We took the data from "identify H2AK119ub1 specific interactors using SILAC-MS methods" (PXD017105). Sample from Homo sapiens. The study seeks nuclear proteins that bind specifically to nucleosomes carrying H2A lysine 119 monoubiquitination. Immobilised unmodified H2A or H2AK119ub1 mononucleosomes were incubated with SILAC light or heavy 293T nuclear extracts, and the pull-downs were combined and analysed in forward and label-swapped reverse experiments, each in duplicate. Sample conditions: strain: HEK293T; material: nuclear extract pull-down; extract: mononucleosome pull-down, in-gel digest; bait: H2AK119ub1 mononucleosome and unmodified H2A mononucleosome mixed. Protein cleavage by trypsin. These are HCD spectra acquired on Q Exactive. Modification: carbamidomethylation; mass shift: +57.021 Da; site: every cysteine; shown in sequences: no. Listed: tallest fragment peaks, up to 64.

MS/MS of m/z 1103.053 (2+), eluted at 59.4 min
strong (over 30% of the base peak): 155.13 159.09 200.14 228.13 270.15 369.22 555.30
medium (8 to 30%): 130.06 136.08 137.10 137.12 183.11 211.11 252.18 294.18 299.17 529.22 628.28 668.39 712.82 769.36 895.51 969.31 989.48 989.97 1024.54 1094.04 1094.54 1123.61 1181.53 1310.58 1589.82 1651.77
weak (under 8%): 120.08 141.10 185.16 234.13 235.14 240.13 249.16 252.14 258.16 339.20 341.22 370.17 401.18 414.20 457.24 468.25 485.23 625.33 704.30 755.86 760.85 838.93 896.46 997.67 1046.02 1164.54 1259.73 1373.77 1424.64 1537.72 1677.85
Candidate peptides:
#1 NLADDSSENK(+8)VENLLWVDK(+8) (99%)
Mods: a heavy SILAC label on K10 and a heavy SILAC label on K19; Chemical formula: C82[13C]12H149N21[15N]4O35; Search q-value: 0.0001; From protein: Replication factor C subunit 1 (RFC1, P35251); Residues: 571-589; Species: Homo sapiens; Precursor neutral mass: 2204.091 Da; Stretches of unproven order: S6-E8
Identified fragments: y1+ 155.13, y2+ 270.15, y3+ 369.22, y4+ 555.30, y5+ 668.39, y7+ 895.51, y8+ 1024.54, y9+ 1123.61, y10+ 1259.73, y11+ 1373.77, y14++ 838.93, y15++ 896.46, y17++ 989.48, y18++ 1046.02, b2+ 228.13, b3+ 299.17, b4+ 414.20, b5+ 529.22, b11+ 1181.53, b12+ 1310.58, b13+ 1424.64, b13++ 712.82, b14+ 1537.72, b14++ 769.36, y1-H2O+ 137.12, y2-H2O+ 252.14, b2-NH3+ 211.11, b11-NH3+ 1164.54, b13-NH3++ 704.30, b14-NH3++ 760.85, a2+ 200.14, precursor-H2O++ 1094.04, precursor-NH3++ 1094.54, internal-NLL 341.22, internal-WVD 401.18, Imm-W 159.09